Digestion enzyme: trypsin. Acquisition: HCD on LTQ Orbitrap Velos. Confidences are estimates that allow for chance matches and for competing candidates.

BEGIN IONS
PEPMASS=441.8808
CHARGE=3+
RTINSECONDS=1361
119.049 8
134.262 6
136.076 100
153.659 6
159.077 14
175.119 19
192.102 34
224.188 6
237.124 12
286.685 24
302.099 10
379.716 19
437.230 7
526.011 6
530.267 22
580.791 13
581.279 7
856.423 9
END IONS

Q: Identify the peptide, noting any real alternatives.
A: YTGEDADQLRR
Confidence: very high

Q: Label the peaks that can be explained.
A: Imm-Y (136.076), internal TG (159.077), y1 (175.119), a2 (237.124), y4(2+) (286.685), internal GED (302.099), y6(2+) (379.716), y7(2+) (437.230), y9(2+) (530.267), y10(2+) (580.791), y7-NH3 (856.423)

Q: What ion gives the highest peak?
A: mz=136.076; ion=Imm-Y; description=the immonium ion of tyrosine